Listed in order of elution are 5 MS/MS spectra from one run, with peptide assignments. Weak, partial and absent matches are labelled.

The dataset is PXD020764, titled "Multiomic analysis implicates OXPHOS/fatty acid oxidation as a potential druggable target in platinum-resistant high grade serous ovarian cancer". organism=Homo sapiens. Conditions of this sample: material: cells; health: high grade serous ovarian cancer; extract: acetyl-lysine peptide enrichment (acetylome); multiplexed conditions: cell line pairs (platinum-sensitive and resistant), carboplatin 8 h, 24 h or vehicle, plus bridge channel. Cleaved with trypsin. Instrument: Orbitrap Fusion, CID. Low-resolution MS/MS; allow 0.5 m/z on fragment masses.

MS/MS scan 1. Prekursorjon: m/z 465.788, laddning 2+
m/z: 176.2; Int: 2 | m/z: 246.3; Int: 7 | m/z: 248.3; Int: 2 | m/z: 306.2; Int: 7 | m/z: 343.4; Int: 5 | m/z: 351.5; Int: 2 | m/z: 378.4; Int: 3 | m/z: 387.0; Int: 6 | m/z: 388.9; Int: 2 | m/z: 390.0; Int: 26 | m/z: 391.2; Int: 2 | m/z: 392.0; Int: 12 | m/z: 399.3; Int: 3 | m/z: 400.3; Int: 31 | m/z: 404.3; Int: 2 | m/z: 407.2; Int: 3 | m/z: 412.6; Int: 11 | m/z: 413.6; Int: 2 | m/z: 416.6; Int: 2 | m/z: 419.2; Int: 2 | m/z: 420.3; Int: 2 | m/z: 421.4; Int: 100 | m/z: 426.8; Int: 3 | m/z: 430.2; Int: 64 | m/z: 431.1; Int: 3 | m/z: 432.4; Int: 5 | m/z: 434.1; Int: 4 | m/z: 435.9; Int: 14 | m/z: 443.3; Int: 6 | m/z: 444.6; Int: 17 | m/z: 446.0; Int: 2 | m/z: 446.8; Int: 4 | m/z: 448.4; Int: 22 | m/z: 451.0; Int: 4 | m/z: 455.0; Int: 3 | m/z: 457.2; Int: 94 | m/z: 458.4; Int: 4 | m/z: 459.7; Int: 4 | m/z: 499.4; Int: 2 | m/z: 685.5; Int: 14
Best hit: unidentified

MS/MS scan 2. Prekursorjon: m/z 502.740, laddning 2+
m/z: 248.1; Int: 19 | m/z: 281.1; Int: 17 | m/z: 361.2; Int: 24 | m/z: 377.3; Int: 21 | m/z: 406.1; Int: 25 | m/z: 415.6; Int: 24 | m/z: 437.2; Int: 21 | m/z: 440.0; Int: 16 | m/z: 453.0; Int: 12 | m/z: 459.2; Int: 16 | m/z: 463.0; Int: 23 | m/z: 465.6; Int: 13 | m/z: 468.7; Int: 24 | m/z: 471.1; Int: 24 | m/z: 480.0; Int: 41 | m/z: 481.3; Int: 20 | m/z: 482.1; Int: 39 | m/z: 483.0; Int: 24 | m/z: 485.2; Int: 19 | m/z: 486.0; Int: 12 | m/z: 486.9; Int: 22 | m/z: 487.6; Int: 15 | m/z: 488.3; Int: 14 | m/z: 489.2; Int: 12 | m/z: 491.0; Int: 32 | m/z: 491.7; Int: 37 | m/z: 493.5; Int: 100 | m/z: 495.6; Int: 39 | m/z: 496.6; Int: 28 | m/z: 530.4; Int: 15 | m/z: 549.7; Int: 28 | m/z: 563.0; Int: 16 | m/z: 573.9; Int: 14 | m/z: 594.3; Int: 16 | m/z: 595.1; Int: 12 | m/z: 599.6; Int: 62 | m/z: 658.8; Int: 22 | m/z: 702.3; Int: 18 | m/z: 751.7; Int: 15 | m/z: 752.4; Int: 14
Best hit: not identified

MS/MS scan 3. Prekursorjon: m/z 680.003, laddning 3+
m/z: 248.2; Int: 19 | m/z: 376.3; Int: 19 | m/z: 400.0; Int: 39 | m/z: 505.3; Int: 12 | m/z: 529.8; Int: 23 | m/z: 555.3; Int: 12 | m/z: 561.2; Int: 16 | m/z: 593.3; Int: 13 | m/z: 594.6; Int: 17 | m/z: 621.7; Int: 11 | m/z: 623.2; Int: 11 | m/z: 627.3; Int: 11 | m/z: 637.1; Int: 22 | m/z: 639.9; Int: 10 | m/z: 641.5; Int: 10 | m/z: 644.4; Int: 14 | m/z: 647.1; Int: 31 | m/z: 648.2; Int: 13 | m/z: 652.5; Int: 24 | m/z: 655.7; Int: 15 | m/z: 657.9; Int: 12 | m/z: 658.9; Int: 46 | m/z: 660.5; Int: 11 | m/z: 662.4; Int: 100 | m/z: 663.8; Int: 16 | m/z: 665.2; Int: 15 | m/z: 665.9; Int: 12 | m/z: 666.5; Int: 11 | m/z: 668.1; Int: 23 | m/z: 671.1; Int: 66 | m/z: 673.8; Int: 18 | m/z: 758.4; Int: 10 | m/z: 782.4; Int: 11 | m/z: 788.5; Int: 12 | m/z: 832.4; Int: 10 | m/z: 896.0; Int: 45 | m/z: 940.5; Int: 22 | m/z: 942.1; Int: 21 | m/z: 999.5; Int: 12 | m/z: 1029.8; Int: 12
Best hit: unidentified

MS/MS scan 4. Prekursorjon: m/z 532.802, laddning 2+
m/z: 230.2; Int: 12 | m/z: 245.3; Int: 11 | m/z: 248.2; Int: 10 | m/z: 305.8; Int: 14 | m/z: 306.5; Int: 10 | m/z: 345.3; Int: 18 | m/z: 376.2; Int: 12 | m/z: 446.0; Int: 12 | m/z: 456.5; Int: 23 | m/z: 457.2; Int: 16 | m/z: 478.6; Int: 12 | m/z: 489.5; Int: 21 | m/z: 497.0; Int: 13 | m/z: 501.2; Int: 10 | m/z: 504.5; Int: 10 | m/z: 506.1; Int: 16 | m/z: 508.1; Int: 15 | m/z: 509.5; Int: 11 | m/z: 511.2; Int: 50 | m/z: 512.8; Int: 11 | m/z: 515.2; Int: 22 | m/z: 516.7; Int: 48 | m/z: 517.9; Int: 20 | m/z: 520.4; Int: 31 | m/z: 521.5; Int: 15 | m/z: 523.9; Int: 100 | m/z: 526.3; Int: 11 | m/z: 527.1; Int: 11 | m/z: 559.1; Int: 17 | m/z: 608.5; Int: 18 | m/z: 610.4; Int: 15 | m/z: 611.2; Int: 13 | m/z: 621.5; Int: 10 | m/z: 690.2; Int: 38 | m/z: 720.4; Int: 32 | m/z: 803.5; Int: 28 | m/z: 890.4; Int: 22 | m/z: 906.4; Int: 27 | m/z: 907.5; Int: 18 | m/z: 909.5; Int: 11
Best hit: (+229.16)-DTLMISR, probability 80%
Fragment ions: b1+ 345.3, b2+ 446.0, y4+ 506.1, precursor-H2O++ 523.9, b3+ 559.1, b4+ 690.2, y6+ 720.4, b5+ 803.5, b6+ 890.4

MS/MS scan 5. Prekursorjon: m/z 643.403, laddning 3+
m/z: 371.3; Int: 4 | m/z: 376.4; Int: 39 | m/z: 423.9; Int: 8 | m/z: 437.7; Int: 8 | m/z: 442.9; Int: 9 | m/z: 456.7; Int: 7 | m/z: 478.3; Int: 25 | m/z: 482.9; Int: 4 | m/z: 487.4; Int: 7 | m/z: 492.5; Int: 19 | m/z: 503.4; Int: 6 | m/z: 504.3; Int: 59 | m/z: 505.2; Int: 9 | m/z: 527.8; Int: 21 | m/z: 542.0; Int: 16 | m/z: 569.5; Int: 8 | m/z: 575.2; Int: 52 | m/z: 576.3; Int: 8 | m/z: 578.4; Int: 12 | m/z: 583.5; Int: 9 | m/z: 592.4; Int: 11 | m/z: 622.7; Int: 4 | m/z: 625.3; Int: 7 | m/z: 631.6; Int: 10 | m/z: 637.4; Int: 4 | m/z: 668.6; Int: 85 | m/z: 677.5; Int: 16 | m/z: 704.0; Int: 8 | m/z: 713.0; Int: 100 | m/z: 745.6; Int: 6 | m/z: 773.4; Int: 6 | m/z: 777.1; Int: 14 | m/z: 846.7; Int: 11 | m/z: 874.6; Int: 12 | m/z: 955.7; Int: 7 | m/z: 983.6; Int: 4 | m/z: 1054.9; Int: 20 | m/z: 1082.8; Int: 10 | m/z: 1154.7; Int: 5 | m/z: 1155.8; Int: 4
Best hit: (+229.16)-LTQGAVITLGK(+42.01)AQK(+229.16), probability 65%
Fragment ions: y1+ 376.4, b7++ 456.7, y2-NH3+ 487.4, y2+ 504.3, y2+ iso1 505.2, y3+ 575.2, y3+ iso1 576.3, b10-H2O++ 583.5, b10++ 592.4, precursor-H2O+++ 637.4, b11-H2O++ 668.6, b11++ 677.5, b12-H2O++ 704.0, b12++ 713.0, y4+ 745.6, b13++ 777.1